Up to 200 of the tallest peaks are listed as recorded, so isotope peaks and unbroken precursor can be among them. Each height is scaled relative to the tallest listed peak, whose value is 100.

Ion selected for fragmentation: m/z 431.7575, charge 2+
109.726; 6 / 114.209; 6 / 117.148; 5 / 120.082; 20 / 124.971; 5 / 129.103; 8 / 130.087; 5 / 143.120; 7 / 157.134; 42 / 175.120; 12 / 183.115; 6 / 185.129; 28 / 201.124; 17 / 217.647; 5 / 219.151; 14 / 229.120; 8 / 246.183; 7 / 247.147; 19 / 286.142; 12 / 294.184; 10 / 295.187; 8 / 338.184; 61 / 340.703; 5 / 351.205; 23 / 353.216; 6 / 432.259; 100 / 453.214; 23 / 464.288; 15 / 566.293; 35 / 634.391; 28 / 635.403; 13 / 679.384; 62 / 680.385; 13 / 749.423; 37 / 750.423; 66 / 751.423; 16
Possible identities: {"LDGIIGFK": "99%"}
Elemental formula: C41H67N9O11
Precursor mass error: +5.1 ppm
Share of listed intensity explained: 24%
Cleavages seen: 6 of 7
From protein: ATP-dependent Clp protease ATP-binding subunit ClpA (clpA, A0A4P6HKV8)
Residues: 642-649
Observed mass: 861.500 Da
Order taken from the database: F7-K8
Matched peaks: immonium F = 120.082 | y1-H2O = 129.103 | y1-NH3 = 130.087 | a2 = 201.124 | b2 = 229.120 | b3 = 286.142 | y2 = 294.184 | y3 = 351.205 | y4 = 464.288 | y6 = 634.391 | y7 = 749.423

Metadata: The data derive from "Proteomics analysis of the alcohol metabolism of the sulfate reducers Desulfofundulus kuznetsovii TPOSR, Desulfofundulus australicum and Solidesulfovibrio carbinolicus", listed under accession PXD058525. The proteins underwent trypsin digestion. The measurements used Orbitrap Exploris 480 as the mass spectrometer and HCD for fragmentation.